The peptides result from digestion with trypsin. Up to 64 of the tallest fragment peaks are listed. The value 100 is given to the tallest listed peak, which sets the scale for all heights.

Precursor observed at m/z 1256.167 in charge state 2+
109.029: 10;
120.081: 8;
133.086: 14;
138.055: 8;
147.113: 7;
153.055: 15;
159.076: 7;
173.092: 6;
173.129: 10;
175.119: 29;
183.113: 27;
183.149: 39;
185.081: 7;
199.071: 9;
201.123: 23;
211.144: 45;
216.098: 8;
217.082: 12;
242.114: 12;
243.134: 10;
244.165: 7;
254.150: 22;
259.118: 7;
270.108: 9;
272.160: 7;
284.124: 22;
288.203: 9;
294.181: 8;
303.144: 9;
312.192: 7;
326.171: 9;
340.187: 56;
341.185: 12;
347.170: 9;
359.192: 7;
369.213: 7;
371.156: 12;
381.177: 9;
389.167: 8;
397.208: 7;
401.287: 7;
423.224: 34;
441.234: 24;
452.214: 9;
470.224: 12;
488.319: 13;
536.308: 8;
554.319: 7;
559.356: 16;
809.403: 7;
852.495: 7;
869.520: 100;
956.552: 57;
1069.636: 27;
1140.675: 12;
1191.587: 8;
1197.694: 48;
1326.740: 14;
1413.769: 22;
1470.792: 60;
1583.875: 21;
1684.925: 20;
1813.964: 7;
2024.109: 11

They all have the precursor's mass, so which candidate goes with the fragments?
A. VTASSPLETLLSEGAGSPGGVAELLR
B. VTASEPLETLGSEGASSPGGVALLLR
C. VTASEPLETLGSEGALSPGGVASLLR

Answer: C
Matched b and y ion counts: 6 for A, 16 for B and 20 for C.

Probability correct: 0.99
Interpreted peaks: y1 (175.119); y2 (288.203); y3 (401.287); y4 (488.319); y5 (559.356); y9 (869.520); y10 (956.552); y11 (1069.636); y12 (1140.675); y13 (1197.694); y14 (1326.740); y15 (1413.769); y16 (1470.792); y17 (1583.875); y18 (1684.925); y19 (1813.964); y21 (2024.109); b2 (201.123); b3 (272.160); b4 (359.192); y9-NH3 (852.495); b2-H2O (183.113); b3-H2O (254.150); b4-H2O (341.185); b5-H2O (470.224); b8-H2O (809.403); a2 (173.129); a3 (244.165); internal-AS (159.076); internal-TA (173.092); internal-PL-CO (183.149); internal-SE-H2O (199.071); internal-PL (211.144); internal-SE (217.082); internal-SPG (242.114); internal-LE (243.134); internal-EPL (340.187); internal-ALSP (369.213); internal-TASE (389.167); internal-PLET (441.234); internal-PLETL (554.319)